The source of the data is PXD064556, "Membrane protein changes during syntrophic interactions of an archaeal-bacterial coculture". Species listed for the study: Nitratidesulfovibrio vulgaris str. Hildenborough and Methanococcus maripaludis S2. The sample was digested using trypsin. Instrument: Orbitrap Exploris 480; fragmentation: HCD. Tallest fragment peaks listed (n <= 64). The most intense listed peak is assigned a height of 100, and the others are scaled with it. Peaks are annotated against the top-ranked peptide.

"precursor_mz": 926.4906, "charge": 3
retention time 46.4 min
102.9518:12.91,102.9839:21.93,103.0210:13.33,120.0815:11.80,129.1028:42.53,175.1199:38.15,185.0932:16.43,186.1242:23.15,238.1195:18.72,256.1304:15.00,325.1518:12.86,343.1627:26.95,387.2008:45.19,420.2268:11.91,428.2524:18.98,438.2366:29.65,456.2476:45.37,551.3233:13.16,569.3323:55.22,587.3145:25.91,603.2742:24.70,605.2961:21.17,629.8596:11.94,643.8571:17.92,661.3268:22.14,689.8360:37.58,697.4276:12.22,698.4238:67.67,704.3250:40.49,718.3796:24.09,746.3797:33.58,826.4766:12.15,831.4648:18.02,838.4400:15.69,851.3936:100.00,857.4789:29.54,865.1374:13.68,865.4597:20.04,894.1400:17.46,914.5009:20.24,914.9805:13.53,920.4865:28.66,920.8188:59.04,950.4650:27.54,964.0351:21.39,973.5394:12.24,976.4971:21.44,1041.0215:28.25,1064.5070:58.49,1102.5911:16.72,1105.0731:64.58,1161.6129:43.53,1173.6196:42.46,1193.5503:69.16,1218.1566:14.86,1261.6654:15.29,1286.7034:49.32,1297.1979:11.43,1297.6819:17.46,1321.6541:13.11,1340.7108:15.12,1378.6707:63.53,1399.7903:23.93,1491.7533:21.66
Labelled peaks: y(1) +R 175.1199, y(3) +PD 387.2008, y(5) +SE 603.2742, y(6) +T 704.3250, y(7) +F 851.3936, y(8) +V 950.4650, y(9) +N 1064.5070, y(10) +E 1193.5503, y(11) +K 1321.6541, y(11)++ 661.3268, y(12) +G 1378.6707, y(12)++ 689.8360, y(13) +I 1491.7533, y(13)++ 746.3797, y(15)++ +AI 838.4400, y(17)++ +FE 976.4971, y(18)++ +E 1041.0215, y(19)++ +K 1105.0731, y(20)++ +I 1161.6129, y(21)++ +L 1218.1566, y(22)++ +S 1261.6654, y(23)++ +A 1297.1979, y(24)++ +S 1340.7108, y(24)+++ 894.1400, b(2) +PS 185.0932, b(3) +A 256.1304, b(4) +S 343.1627, b(5) +L 456.2476, b(6) +I 569.3323, b(7) +K 697.4276, b(8) +E 826.4766, b(9) +F 973.5394, b(10) +E 1102.5911, b(11) +A 1173.6196, b(11)++ 587.3145, b(12) +I 1286.7034, b(12)++ 643.8571, b(13) +I 1399.7903, b(16)++ +GKE 857.4789, b(17)++ +N 914.5009, b(18)++ +V 964.0351, b(3)-H2O 238.1195, b(4)-H2O 325.1518, b(5)-H2O 438.2366, b(6)-H2O 551.3233, a(5) 428.2524, prec-H2O+++ 920.4865, prec-NH3+++ 920.8188, GK internal 186.1242, imm(F) 120.0815
Putative peptide: PSASLIKEFEAIIGKENVFTSEPDR
ID confidence: high, 99%
Calculated monoisotopic mass: 2776.4283 Da
Precursor mass error: +7.8 ppm
Explained intensity: 83%
Cleavages seen: 22 of 24
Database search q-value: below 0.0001
Source protein: Glycolate oxidase, subunit GlcD (glcD, Q726S9)
Residues: 2-26
Precursor neutral mass: 2776.450 Da